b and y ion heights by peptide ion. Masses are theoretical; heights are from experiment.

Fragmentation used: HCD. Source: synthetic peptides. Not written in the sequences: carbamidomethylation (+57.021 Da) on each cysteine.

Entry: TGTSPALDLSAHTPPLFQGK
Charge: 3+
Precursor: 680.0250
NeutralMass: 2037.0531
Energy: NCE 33
ms2:
  - [147.113, 6, "y1"]
  - [159.076, 31, "b2"]
  - [204.134, 21, "y2"]
  - [260.124, 15, "b3"]
  - [332.193, 10, "y3"]
  - [345.203, 2, "y6^2+"]
  - [347.156, 3, "b4"]
  - [393.729, 14, "y7^2+"]
  - [479.261, 14, "y4"]
  - [512.782, 2, "y9^2+"]
  - [591.817, 4, "y11^2+"]
  - [648.359, 5, "y12^2+"]
  - [689.398, 16, "y6"]
  - [705.872, 8, "y13^2+"]
  - [762.414, 10, "y14^2+"]
  - [786.451, 100, "y7"]
  - [797.933, 14, "y15^2+"]
  - [846.459, 46, "y16^2+"]
  - [887.499, 21, "y8"]
  - [889.975, 12, "y17^2+"]
  - [940.499, 5, "y18^2+"]
  - [1024.557, 13, "y9"]
  - [1095.595, 6, "y10"]
  - [1182.627, 9, "y11"]
  - [1295.711, 5, "y12"]
  - [1410.738, 3, "y13"]

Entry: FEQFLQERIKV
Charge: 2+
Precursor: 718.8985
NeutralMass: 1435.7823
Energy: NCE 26
ms2:
  - [246.181, 47, "y2"]
  - [277.118, 63, "b2"]
  - [359.265, 9, "y3"]
  - [405.177, 100, "b3"]
  - [515.366, 32, "y4"]
  - [539.769, 20, "b8^2+"]
  - [552.245, 35, "b4"]
  - [580.843, 100, "y9^2+"]
  - [596.311, 13, "b9^2+"]
  - [644.409, 47, "y5"]
  - [645.364, 25, "y10^2+"]
  - [660.359, 46, "b10^2+"]
  - [665.329, 21, "b5"]
  - [772.468, 99, "y6"]
  - [885.552, 86, "y7"]
  - [1032.620, 96, "y8"]
  - [1078.532, 23, "b8"]
  - [1160.679, 58, "y9"]
  - [1191.616, 83, "b9"]

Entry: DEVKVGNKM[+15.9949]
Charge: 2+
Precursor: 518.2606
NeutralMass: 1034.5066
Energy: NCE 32
ms2:
  - [166.053, 100, "y1"]
  - [245.077, 22, "b2"]
  - [435.738, 6, "b8^2+"]
  - [564.281, 8, "y5"]
  - [692.376, 6, "y6"]
  - [870.468, 22, "b8"]

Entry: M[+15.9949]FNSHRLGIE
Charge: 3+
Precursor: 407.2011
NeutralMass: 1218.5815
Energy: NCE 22
ms2:
  - [148.060, 93, "y1"]
  - [261.145, 3, "y2"]
  - [362.709, 5, "y6^2+"]
  - [395.177, 8, "b6^2+"]
  - [406.225, 7, "y7^2+"]
  - [431.250, 3, "y4"]
  - [451.719, 2, "b7^2+"]
  - [463.246, 30, "y8^2+"]
  - [480.229, 60, "b8^2+"]
  - [536.771, 100, "b9^2+"]
  - [536.780, 100, "y9^2+"]
  - [587.351, 13, "y5"]
  - [724.410, 2, "y6"]
  - [811.442, 2, "y7"]
  - [959.452, 3, "b8"]

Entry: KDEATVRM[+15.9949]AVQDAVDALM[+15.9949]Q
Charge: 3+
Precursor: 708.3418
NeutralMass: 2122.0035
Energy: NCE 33
ms2:
  - [147.076, 55, "y1"]
  - [244.129, 9, "b2"]
  - [294.112, 31, "y2"]
  - [373.172, 15, "b3"]
  - [407.196, 3, "y3"]
  - [444.209, 3, "b4"]
  - [478.233, 6, "y4"]
  - [509.753, 4, "b9^2+"]
  - [559.287, 13, "b10^2+"]
  - [623.316, 11, "b11^2+"]
  - [644.325, 9, "b6"]
  - [680.830, 41, "b12^2+"]
  - [716.348, 67, "b13^2+"]
  - [765.883, 24, "b14^2+"]
  - [823.396, 100, "b15^2+"]
  - [858.915, 92, "b16^2+"]
  - [915.457, 31, "b17^2+"]
  - [1117.567, 6, "b10"]

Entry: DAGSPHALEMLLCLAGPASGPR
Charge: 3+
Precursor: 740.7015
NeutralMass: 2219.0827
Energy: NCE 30
ms2:
  - [187.071, 1, "b2"]
  - [244.093, 1, "b3"]
  - [272.172, 2, "y2"]
  - [292.661, 11, "y6^2+"]
  - [321.172, 2, "y7^2+"]
  - [329.193, 5, "y3"]
  - [331.125, 2, "b4"]
  - [356.690, 1, "y8^2+"]
  - [413.233, 2, "y9^2+"]
  - [416.225, 5, "y4"]
  - [439.704, 1, "b9^2+"]
  - [487.262, 3, "y5"]
  - [493.248, 6, "y10^2+"]
  - [505.224, 8, "b10^2+"]
  - [561.766, 18, "b11^2+"]
  - [584.315, 40, "y6"]
  - [618.308, 13, "b12^2+"]
  - [636.274, 2, "b7"]
  - [641.337, 100, "y7"]
  - [698.323, 11, "b13^2+"]
  - [712.374, 71, "y8"]
  - [749.358, 5, "b8"]
  - [754.865, 2, "b14^2+"]
  - [790.384, 1, "b15^2+"]
  - [825.458, 24, "y9"]
  - [878.400, 10, "b9"]
  - [985.488, 23, "y10"]
  - [1009.441, 23, "b10"]
  - [1098.572, 5, "y11"]
  - [1122.525, 27, "b11"]
  - [1235.609, 18, "b12"]
  - [1395.640, 4, "b13"]

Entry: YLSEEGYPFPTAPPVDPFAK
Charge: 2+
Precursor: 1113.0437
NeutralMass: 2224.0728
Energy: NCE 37
ms2:
  - [147.113, 4, "y1"]
  - [218.150, 14, "y2"]
  - [277.155, 12, "b2"]
  - [364.187, 6, "b3"]
  - [365.218, 7, "y3"]
  - [462.271, 80, "y4"]
  - [577.298, 9, "y5"]
  - [676.366, 2, "y6"]
  - [773.419, 13, "y7"]
  - [870.472, 100, "y8"]
  - [941.509, 11, "y9"]
  - [1042.557, 2, "y10"]
  - [1139.609, 15, "y11"]
  - [1286.678, 1, "y12"]
  - [1383.731, 8, "y13"]
  - [1763.816, 1, "b16"]

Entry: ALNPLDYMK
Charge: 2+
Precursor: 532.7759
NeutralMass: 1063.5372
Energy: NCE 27
ms2:
  - [147.113, 4, "y1"]
  - [185.128, 43, "b2"]
  - [278.153, 2, "y2"]
  - [299.171, 18, "b3"]
  - [335.167, 1, "y5^2+"]
  - [383.694, 18, "y6^2+"]
  - [396.224, 1, "b4"]
  - [440.715, 27, "y7^2+"]
  - [441.217, 18, "y3"]
  - [497.257, 1, "y8^2+"]
  - [556.244, 8, "y4"]
  - [624.335, 1, "b6"]
  - [669.328, 6, "y5"]
  - [766.380, 100, "y6"]
  - [787.398, 1, "b7"]
  - [880.423, 64, "y7"]
  - [918.439, 1, "b8"]
  - [993.507, 1, "y8"]

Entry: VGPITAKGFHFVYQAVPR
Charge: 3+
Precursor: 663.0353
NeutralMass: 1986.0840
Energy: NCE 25
ms2:
  - [157.097, 18, "b2"]
  - [175.119, 19, "y1"]
  - [186.124, 7, "y3^2+"]
  - [254.150, 11, "b3"]
  - [272.172, 26, "y2"]
  - [367.234, 10, "b4"]
  - [442.277, 16, "y4"]
  - [504.785, 33, "b10^2+"]
  - [570.336, 27, "y5"]
  - [578.319, 63, "b11^2+"]
  - [627.853, 51, "b12^2+"]
  - [660.846, 18, "y11^2+"]
  - [709.385, 16, "b13^2+"]
  - [724.893, 23, "y12^2+"]
  - [733.399, 81, "y6"]
  - [760.412, 37, "y13^2+"]
  - [773.414, 21, "b14^2+"]
  - [810.936, 100, "y14^2+"]
  - [832.468, 48, "y7"]
  - [858.467, 28, "b16^2+"]
  - [867.478, 30, "y15^2+"]
  - [916.004, 33, "y16^2+"]
  - [944.515, 25, "y17^2+"]
  - [979.536, 31, "y8"]

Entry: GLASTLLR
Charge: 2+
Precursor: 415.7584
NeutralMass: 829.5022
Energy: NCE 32
ms2:
  - [171.113, 44, "b2"]
  - [175.119, 18, "y1"]
  - [242.150, 5, "b3"]
  - [251.671, 1, "y4^2+"]
  - [288.203, 6, "y2"]
  - [329.182, 1, "b4"]
  - [401.287, 9, "y3"]
  - [502.335, 19, "y4"]
  - [589.367, 50, "y5"]
  - [660.404, 100, "y6"]

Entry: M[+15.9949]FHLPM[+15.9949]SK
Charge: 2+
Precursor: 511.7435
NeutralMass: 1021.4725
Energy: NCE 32
ms2:
  - [147.113, 13, "y1"]
  - [234.145, 21, "y2"]
  - [295.111, 9, "b2"]
  - [321.657, 2, "b5^2+"]
  - [364.692, 61, "y6^2+"]
  - [381.180, 7, "y3"]
  - [395.175, 2, "b6^2+"]
  - [432.170, 43, "b3"]
  - [438.226, 12, "y7^2+"]
  - [478.233, 100, "y4"]
  - [545.254, 26, "b4"]
  - [591.317, 38, "y5"]
  - [642.307, 2, "b5"]
  - [728.376, 32, "y6"]
  - [789.342, 6, "b6"]
  - [875.444, 5, "y7"]
  - [876.374, 1, "b7"]